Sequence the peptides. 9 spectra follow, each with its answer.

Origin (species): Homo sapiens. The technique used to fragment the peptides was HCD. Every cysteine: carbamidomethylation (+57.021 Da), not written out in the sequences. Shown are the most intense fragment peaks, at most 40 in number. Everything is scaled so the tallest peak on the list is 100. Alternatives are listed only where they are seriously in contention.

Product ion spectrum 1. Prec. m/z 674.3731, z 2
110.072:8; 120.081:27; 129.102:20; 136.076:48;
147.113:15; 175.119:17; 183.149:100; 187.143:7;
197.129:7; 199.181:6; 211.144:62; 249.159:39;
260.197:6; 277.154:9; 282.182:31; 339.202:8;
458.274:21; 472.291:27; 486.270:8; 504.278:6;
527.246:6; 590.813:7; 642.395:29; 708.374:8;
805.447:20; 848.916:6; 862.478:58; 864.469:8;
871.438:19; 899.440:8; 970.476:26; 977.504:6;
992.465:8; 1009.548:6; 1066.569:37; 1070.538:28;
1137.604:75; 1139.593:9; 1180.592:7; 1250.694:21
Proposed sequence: PLAGFGYGLPISR 0.99
Elemental formula: C64H98N16O16
Theoretical neutral mass: 1346.7347 Da
Explained intensity: 67%
Backbone bonds with an ion: 8 of 12
Interpreted peaks: 120.081 (imm F), 136.076 (imm Y), 175.119 (y1), 183.149 (a2), 211.144 (b2), 282.182 (b3), 339.202 (b4), 458.274 (a5), 472.291 (y4), 486.270 (b5), 642.395 (y6), 862.478 (y8), 1009.548 (y9), 1066.569 (y10), 1137.604 (y11), 1250.694 (y12)

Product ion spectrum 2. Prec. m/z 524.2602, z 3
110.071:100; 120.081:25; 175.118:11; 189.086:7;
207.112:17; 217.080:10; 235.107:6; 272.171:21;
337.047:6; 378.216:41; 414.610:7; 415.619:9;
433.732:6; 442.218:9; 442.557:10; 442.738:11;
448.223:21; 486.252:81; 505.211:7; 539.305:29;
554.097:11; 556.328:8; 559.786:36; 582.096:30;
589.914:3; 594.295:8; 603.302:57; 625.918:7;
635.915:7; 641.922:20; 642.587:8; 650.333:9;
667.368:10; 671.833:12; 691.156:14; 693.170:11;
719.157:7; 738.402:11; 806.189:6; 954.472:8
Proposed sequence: VEHSFSEAQGARPR 0.99
Elemental formula: C66H103N23O22
Theoretical neutral mass: 1569.7648 Da
Explained intensity: 73%
Backbone bonds with an ion: 9 of 13
Interpreted peaks: 110.071 (imm H), 120.081 (imm F), 175.118 (y1), 189.086 (int. SE-CO), 207.112 (int. SF-CO), 217.080 (int. SE), 235.107 (int. SF), 272.171 (y2), 378.216 (y7²⁺), 433.732 (y8-H2O²⁺), 442.738 (y8²⁺), 448.223 (y12³⁺), 486.252 (y9²⁺), 539.305 (y5-NH3), 556.328 (y5), 559.786 (y10²⁺), 594.295 (y11-H2O²⁺), 603.302 (y11²⁺), 671.833 (y12²⁺), 738.402 (y7-NH3), 954.472 (y9-NH3)

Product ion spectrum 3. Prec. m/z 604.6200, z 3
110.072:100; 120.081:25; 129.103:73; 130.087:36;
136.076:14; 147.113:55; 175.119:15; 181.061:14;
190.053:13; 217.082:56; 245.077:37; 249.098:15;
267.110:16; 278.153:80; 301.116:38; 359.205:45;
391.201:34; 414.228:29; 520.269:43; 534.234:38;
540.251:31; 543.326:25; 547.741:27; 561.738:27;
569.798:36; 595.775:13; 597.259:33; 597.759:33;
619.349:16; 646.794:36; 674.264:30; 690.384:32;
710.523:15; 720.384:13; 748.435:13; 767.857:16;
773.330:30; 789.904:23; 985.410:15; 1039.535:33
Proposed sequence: DEEGKDVPDHAVLEMK 0.99
Elemental formula: C76H122N20O29S
Theoretical neutral mass: 1810.8407 Da
Explained intensity: 67%
Backbone bonds with an ion: 9 of 15
Interpreted peaks: 110.072 (imm H), 129.103 (y1-H2O), 130.087 (y1-NH3), 147.113 (y1), 217.082 (a2), 245.077 (b2), 278.153 (y2), 414.228 (y7²⁺), 520.269 (y9²⁺), 561.738 (b10²⁺), 569.798 (y10²⁺), 597.259 (b11²⁺), 597.759 (b11²⁺ isotope), 619.349 (y5), 646.794 (b12²⁺), 674.264 (b6), 690.384 (y6), 767.857 (b14²⁺), 773.330 (b7), 985.410 (b9), 1039.535 (y9)

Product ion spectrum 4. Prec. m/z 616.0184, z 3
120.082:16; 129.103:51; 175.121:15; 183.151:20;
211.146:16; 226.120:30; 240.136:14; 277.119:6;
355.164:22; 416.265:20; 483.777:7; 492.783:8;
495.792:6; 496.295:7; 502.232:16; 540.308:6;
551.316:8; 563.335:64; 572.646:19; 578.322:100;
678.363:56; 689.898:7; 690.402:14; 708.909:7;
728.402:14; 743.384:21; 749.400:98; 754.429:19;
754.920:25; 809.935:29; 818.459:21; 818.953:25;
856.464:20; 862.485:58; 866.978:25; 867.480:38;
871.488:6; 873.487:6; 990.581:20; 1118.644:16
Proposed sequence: LIDDKGTIKLADFGLAR 0.90
Elemental formula: C83H140N22O25
Theoretical neutral mass: 1845.0360 Da
Explained intensity: 36%
Backbone bonds with an ion: 7 of 16
Interpreted peaks: 120.082 (imm F), 175.121 (y1), 416.265 (y4), 495.792 (y9²⁺), 563.335 (y5), 678.363 (y6), 749.400 (y7), 862.485 (y8), 990.581 (y9)

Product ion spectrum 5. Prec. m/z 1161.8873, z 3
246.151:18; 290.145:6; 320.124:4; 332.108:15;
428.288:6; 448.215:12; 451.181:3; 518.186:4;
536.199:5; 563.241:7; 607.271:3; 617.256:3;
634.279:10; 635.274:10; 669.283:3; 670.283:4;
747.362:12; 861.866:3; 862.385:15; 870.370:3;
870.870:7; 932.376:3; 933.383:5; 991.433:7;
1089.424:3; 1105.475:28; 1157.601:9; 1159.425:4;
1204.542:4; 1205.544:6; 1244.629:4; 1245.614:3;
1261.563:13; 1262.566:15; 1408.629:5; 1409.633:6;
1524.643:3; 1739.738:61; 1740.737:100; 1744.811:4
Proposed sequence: (carb)-SGDFRNALLSLAKGDRSEDFGVNEDLADSDAR 0.90
Elemental formula: C144H227N45O56
Theoretical neutral mass: 3482.6298 Da
Explained intensity: 77%
Backbone bonds with an ion: 11 of 31
Interpreted peaks: 320.124 (int. GDF), 332.108 (int. SED), 448.215 (y4), 563.241 (y5), 617.256 (y6-NH3), 634.279 (y6), 747.362 (y7), 862.385 (y8), 870.370 (y16²⁺), 870.870 (y16²⁺ isotope), 991.433 (y9), 1105.475 (y10), 1204.542 (y11), 1205.544 (y11 isotope), 1261.563 (y12), 1262.566 (y12 isotope), 1408.629 (y13), 1409.633 (y13 isotope), 1739.738 (y16), 1740.737 (y16 isotope)

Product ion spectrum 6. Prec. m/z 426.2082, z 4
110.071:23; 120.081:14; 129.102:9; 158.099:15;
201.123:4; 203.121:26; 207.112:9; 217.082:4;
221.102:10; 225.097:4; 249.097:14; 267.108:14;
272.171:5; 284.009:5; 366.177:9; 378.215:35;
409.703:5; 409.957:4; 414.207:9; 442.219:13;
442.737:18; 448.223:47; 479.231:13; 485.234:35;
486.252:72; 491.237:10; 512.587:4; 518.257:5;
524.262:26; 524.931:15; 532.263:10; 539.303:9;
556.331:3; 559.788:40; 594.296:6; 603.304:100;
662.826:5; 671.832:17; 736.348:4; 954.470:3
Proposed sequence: MVEHSFSEAQGARPR 0.99
Elemental formula: C71H112N24O23S
Theoretical neutral mass: 1700.8053 Da
Explained intensity: 76%
Backbone bonds with an ion: 10 of 14
Interpreted peaks: 110.071 (imm H), 120.081 (imm F), 203.121 (a2), 217.082 (int. SE), 225.097 (int. HS), 249.097 (int. EH-H2O), 267.108 (int. EH), 272.171 (y2), 366.177 (int. VEH), 378.215 (y7²⁺), 442.737 (y8²⁺), 448.223 (y12³⁺), 486.252 (y9²⁺), 491.237 (y13³⁺), 524.262 (y14³⁺), 539.303 (y5-NH3), 556.331 (y5), 559.788 (y10²⁺), 594.296 (y11-H2O²⁺), 603.304 (y11²⁺), 662.826 (y12-H2O²⁺), 671.832 (y12²⁺), 736.348 (y13²⁺), 954.470 (y9-NH3)

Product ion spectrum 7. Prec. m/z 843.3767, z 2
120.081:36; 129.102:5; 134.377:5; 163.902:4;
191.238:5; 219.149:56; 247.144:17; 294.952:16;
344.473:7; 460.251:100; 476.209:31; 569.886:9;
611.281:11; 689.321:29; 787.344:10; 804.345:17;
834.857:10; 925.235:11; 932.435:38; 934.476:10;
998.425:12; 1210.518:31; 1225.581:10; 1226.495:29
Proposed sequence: FVNDYDKDNDGRLD 0.90
Elemental formula: C71H104N20O28
Theoretical neutral mass: 1684.7329 Da
Explained intensity: 77%
Backbone bonds with an ion: 6 of 13
Interpreted peaks: 120.081 (imm F), 219.149 (a2), 247.144 (b2), 460.251 (y4), 476.209 (b4), 689.321 (y6), 804.345 (y7), 834.857 (p-NH3²⁺), 932.435 (y8), 1210.518 (y10), 1226.495 (b10)

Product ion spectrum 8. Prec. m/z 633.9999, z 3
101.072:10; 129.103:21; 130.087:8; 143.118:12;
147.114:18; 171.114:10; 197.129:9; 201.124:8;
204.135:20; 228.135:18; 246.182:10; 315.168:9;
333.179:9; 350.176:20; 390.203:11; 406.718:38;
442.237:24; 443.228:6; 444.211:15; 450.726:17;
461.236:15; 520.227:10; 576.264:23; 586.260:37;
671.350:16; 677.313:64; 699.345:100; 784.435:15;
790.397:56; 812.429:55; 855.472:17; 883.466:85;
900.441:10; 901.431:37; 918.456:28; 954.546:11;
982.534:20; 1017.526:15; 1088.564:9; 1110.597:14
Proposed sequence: RDAGEGLLAVQITDQEGK 0.99
Elemental formula: C79H134N24O30
Theoretical neutral mass: 1898.9698 Da
Explained intensity: 95%
Backbone bonds with an ion: 12 of 17
Interpreted peaks: 101.072 (imm Q), 129.103 (y1-H2O), 130.087 (y1-NH3), 143.118 (int. GL-CO), 147.114 (y1), 171.114 (int. GL), 204.135 (y2), 228.135 (int. VQ), 315.168 (y3-H2O), 333.179 (y3), 350.176 (b7²⁺), 406.718 (b8²⁺), 442.237 (b9²⁺), 443.228 (y4-H2O), 444.211 (y4-NH3), 450.726 (y8-H2O²⁺), 461.236 (y4), 576.264 (y5), 586.260 (b6), 671.350 (a7), 677.313 (y6), 699.345 (b7), 784.435 (a8), 790.397 (y7), 812.429 (b8), 855.472 (a9), 883.466 (b9), 900.441 (y8-H2O), 901.431 (y8-NH3), 918.456 (y8), 954.546 (a10), 982.534 (b10), 1017.526 (y9), 1088.564 (y10), 1110.597 (b11)

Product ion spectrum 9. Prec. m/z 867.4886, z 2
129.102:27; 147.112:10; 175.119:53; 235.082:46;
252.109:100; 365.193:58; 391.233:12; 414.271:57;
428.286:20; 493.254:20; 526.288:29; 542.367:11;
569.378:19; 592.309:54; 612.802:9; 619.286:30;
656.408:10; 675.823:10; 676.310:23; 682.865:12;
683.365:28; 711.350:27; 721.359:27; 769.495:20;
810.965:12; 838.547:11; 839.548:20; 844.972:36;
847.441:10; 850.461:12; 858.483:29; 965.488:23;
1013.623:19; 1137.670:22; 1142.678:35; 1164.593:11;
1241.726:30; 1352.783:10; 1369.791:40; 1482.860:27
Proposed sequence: NHLQVEMILNKPGLK 0.99
Elemental formula: C77H132N22O21S
Theoretical neutral mass: 1732.9658 Da
Explained intensity: 62%
Backbone bonds with an ion: 10 of 14
Interpreted peaks: 129.102 (y1-H2O), 147.112 (y1), 235.082 (b2-NH3), 252.109 (b2), 365.193 (b3), 414.271 (y4), 493.254 (b4), 542.367 (y5), 592.309 (b5), 656.408 (y6), 721.359 (b6), 769.495 (y7), 858.483 (p-H2O²⁺), 965.488 (b8), 1013.623 (y9), 1142.678 (y10), 1241.726 (y11), 1352.783 (y12-NH3), 1369.791 (y12), 1482.860 (y13)